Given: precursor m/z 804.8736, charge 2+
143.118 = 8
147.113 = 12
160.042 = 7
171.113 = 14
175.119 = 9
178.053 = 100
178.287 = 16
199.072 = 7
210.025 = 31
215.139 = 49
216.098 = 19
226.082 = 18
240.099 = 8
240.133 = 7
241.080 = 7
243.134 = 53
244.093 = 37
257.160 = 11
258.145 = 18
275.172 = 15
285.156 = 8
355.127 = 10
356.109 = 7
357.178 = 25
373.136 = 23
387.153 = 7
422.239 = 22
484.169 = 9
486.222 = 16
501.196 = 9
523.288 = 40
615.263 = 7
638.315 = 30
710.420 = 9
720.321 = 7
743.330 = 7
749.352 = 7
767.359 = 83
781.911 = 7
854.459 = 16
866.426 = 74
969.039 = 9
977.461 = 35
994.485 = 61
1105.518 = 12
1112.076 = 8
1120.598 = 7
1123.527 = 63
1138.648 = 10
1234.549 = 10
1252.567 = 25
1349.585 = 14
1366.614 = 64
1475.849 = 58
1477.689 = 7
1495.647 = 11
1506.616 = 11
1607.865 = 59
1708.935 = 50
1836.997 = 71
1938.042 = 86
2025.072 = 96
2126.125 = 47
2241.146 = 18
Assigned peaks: y(1) (147.113), y(2) (275.172), y(3) (422.239), y(4) (523.288), y(5) (638.315), y(6) (767.359), y(7) (866.426), y(8) (994.485), y(9) (1123.527), y(10) (1252.567), y(11) (1366.614), y(12) (1495.647), b(2) (243.134), b(3) (357.178), b(4) (486.222), b(5) (615.263), y(2)-H2O (257.160), y(2)-NH3 (258.145), y(6)-H2O (749.352), y(8)-NH3 (977.461), y(9)-H2O (1105.518), y(10)-H2O (1234.549), y(11)-NH3 (1349.585), a(2) (215.139), internal EN-CO (216.098), internal EN-H2O (226.082), internal EN (244.093), internal ENE-H2O (355.127), internal ENE (373.136), internal EEQ (387.153), internal NEEQ (501.196)
ID: IENEEQVEDTFQK (almost certain)
Mods: none
Mass error: +0.7 ppm
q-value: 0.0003
Organism: Mus musculus
Precursor neutral mass: 1607.733 Da

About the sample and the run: The sample derives from Mus musculus. Recorded for this sample: strain: EGFP-SSC cell line; material: spermatogonial stem cell lysate; time: 48 h differentiation co-culture; extract: biotin-streptavidin peptide pull-down, on-bead digest. Digested with trypsin. Run on Orbitrap Fusion Lumos. Where isotope peaks gave a fragment's charge, it was converted to its singly charged m/z.